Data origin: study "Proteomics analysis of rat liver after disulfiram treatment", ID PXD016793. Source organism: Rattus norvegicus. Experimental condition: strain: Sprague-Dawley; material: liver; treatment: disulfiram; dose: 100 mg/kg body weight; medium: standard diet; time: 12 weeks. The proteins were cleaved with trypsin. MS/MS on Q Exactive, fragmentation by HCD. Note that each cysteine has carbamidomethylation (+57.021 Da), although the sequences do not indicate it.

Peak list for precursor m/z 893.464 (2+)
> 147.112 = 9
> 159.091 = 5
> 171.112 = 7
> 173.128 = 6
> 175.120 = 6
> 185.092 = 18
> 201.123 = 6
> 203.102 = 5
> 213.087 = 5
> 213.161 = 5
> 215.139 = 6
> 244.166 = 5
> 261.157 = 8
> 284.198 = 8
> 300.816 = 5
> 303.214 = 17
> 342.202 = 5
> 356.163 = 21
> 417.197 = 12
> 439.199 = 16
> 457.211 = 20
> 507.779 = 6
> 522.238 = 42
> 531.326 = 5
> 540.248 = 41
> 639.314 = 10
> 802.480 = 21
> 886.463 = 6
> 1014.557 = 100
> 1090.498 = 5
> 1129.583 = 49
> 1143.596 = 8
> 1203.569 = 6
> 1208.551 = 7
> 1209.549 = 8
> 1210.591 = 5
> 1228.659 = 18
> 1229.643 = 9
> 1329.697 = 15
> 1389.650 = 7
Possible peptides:
* GIILDALEQQEDSINK [probable]
Elemental formula: C76H128N20O29; Monoisotopic mass: 1784.9156 Da; Share of listed intensity explained: 9%; Taxon: Rattus norvegicus; Neutral mass: 1784.913 Da; Specificity: one end was not made by the enzyme; Order not shown by the fragments: G1-I2, D5-A6, E8-I14
Identified fragments: y1+ 147.11; b3+ 284.20; y2+ 261.16; b2+ 171.11; y12+ 1389.65; y10+ 1203.57; y9+ 1090.50